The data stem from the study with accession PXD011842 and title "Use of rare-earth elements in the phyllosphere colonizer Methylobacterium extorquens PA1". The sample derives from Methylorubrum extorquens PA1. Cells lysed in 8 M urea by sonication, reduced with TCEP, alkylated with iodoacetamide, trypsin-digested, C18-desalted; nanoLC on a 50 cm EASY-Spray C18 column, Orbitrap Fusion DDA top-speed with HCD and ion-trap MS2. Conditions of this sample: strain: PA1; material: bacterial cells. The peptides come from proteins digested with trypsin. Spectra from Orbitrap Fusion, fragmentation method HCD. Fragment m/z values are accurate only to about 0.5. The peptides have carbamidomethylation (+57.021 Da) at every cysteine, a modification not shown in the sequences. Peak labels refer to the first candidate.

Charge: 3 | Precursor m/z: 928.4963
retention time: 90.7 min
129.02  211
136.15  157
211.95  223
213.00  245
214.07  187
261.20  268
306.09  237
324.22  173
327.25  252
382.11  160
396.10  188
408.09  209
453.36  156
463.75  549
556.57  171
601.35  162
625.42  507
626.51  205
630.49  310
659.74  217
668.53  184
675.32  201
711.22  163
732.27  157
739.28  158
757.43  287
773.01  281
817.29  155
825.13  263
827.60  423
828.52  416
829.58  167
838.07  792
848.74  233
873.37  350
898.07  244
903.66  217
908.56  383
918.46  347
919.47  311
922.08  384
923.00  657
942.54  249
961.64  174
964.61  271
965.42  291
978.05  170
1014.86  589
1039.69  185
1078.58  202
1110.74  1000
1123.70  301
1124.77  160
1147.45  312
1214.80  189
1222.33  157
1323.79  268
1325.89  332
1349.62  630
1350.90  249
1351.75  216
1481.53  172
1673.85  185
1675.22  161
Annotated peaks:
- 261.20: y2
- 964.61: y8
- 1349.62: y11
- 732.27: y12 2+
- 1673.85: y14
- 873.37: y15 2+
- 1014.86: y18 2+
- 1323.79: y24 2+
- 827.60: b8
- 463.75: b9 2+
- 1039.69: b10
- 1110.74: b11
- 324.22: b3-H2O
- 625.42: b6-H2O
- 908.56: b9-H2O
- 757.43: b15-H2O 2+
- 626.51: b6-H2O iso1
Best match: HGFTSLLAVIAPNLPCKPNTLMFNK
Certainty: confident, 99%
Other candidates: n/a
PTMs: only the fixed ones; Calculated monoisotopic mass: 2782.4662 Da; Bond coverage: 10 of 24; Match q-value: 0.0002; Protein: 5,6,7,8-tetrahydromethanopterin hydro-lyase (Mchl_2169, B7KXE2); Position in protein: 47-71; Precursor neutral mass: 2782.467 Da; Order not fixed by the main ion series: G2-L7, P12-N13, P15-K17, P18-F23, N24-K25